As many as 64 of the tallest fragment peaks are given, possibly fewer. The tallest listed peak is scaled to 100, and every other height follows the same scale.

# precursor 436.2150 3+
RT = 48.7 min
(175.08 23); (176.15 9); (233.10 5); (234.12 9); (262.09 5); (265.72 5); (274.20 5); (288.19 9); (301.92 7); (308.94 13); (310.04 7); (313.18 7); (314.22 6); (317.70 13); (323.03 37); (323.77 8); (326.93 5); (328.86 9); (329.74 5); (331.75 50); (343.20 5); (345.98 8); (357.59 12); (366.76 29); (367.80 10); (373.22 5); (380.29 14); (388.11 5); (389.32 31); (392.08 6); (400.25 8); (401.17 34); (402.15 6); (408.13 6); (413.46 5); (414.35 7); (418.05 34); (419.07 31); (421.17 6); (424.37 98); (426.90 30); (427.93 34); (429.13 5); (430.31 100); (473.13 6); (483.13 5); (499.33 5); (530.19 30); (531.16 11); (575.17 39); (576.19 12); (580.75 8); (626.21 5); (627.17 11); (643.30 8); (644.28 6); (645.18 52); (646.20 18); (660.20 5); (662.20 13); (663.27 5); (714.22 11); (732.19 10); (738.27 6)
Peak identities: [(473.13, "y3 +YYK"), (530.19, "y4 +G"), (645.18, "y5 +D"), (323.03, "y5++"), (732.19, "y6 +S"), (366.76, "y6++"), (313.18, "b3 +KAI"), (575.17, "b5 +DF"), (288.19, "b5++"), (662.20, "b6 +S"), (331.75, "b6++"), (389.32, "b7++ +D"), (418.05, "b8++ +G"), (627.17, "y5-H2O"), (714.22, "y6-H2O"), (357.59, "y6-H2O++"), (380.29, "b7-H2O++"), (580.75, "b10++ or y10-H2O++"), (430.31, "p-H2O+++"), (531.16, "y4 isotope"), (576.19, "b5 isotope"), (646.20, "y5 isotope"), (663.27, "b6 isotope")]
Likeliest peptide: KAIDFSDGYYK (99%)
Elemental formula: C61H87N13O19; Theoretical neutral mass: 1305.6241 Da; Bonds covered: 5 of 10; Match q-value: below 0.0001; Source protein: Glutamine-binding periplasmic protein (glnH, P0AEQ5); Residues: 99-109; Observed mass: 1305.623 Da; Residues whose order the peaks leave open: K1-I3, D4-F5, Y9-K11

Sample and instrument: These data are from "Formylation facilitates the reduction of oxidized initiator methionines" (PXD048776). The origin of the sample is Escherichia coli. Experimental condition: method: C18 nanoLC, Orbitrap Fusion Lumos, positive mode, DDA CID. The digesting enzyme was trypsin. The fragmentation method was CID. Low-resolution MS/MS; allow 0.5 m/z on fragment masses.